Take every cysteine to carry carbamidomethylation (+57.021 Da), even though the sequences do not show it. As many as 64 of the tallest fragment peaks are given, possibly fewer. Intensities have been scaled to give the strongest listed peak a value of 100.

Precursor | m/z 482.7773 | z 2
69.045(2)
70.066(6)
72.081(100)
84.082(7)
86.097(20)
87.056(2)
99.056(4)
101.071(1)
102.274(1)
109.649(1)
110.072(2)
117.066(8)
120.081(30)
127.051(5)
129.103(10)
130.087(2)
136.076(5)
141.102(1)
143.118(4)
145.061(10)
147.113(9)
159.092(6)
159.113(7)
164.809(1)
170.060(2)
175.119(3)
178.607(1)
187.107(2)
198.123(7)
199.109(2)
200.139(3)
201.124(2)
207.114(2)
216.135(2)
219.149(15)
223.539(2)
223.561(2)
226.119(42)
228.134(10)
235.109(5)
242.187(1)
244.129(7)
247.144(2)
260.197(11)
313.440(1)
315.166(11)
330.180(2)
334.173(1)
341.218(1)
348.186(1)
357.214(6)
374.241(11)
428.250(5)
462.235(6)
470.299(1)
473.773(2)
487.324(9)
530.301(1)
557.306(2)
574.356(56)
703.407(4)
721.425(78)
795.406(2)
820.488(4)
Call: GSVFSLNLK
Certainty: near certain, 99%
Modifications: none | Monoisotopic mass: 963.5389 Da | Explained intensity: 89% | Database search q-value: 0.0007 | Order taken from the database: G1-S2
Annotation: imm. V = 72.081, imm. K-NH3 = 84.082, imm. L/I = 86.097, imm. N = 87.056, a2 = 117.066, imm. F = 120.081, b2-H2O = 127.051, y1-H2O = 129.103, y1-NH3 = 130.087, b2 = 145.061, y1 = 147.113, int. SV-CO = 159.113, int. SV = 187.107, int. LN-CO = 200.139, int. SL = 201.124, int. FS-CO = 207.114, a3 = 216.135, int. VF-CO = 219.149, b3-H2O = 226.119, int. LN = 228.134, int. FS = 235.109, y2-H2O = 242.187, b3 = 244.129, int. VF = 247.144, y2 = 260.197, int. SLN = 315.166, int. LNL = 341.218, y3-NH3 = 357.214, y3 = 374.241, int. SLNL = 428.250, int. FSLN = 462.235, y4-NH3 = 470.299, prec-H2O 2+ = 473.773, y4 = 487.324, y5 = 574.356, y6-H2O = 703.407, y6 = 721.425, y7 = 820.488

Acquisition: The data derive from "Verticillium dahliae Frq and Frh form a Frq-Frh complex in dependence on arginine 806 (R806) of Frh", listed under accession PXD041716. Sample organism: Verticillium dahliae JR2. Conditions of this sample: strain: JR2; material: mycelium; medium: simulated xylem medium; time: 2 days; extract: GFP pull-down eluate. Proteolytic enzyme: trypsin. The mass spectrometer used for acquisition was Q Exactive HF. Multiply charged fragments may be listed at their singly charged m/z, since the data were charge-deconvoluted.